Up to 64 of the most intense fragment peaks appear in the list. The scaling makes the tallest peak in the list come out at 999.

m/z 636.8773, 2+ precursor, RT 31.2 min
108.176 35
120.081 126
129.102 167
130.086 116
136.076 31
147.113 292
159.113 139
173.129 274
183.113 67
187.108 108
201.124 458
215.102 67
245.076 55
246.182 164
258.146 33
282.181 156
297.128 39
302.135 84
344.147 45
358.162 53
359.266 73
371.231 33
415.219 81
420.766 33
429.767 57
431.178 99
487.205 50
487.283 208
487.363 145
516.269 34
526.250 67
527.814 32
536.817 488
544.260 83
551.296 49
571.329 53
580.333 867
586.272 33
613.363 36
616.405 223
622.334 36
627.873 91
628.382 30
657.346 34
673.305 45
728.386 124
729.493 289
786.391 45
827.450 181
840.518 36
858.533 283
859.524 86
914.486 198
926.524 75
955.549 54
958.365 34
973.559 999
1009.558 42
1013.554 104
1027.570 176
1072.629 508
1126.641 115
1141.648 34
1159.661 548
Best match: ISVDEIEKIVK - 99%
PTMs: none; Precursor error: +5.0 ppm; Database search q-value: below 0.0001; Protein match: Proteasome subunit alpha (psmA, Q6M0L9)
Fragment annotation:
- 129.102: y1-H2O
- 130.086: y1-NH3
- 147.113: y1
- 159.113: SV-CO internal
- 173.129: a2
- 183.113: b2-H2O
- 187.108: SV internal
- 201.124: b2
- 215.102: VD internal
- 245.076: DE internal
- 246.182: y2
- 258.146: EK internal
- 282.181: b3-H2O
- 302.135: SVD internal
- 344.147: VDE internal
- 358.162: DEI internal
- 359.266: y3
- 371.231: IEK internal
- 415.219: b4
- 420.766: y7-H2O++
- 429.767: y7++
- 431.178: SVDE internal
- 487.205: DEIE internal
- 487.283: y8++
- 487.363: y4
- 516.269: a5
- 526.250: b5-H2O
- 527.814: y9-H2O++
- 536.817: y9++
- 544.260: b5
- 571.329: y10-H2O++
- 580.333: y10++
- 616.405: y5
- 627.873: precursor-H2O++
- 657.346: b6
- 729.493: y6
- 786.391: b7
- 840.518: y7-H2O
- 858.533: y7
- 914.486: b8
- 955.549: y8-H2O
- 973.559: y8
- 1009.558: b9-H2O
- 1027.570: b9
- 1072.629: y9
- 1126.641: b10
- 1141.648: y10-H2O
- 1159.661: y10

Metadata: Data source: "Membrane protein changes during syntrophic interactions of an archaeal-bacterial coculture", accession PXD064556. Species listed for the study: Nitratidesulfovibrio vulgaris str. Hildenborough and Methanococcus maripaludis S2. Experimental condition: treatment: monoculture; material: whole cells; medium: CCMA medium, anaerobic, 37 °C; time: stationary phase. Digestion enzyme: trypsin. Instrument used: Orbitrap Exploris 480. Fragmentation used: HCD.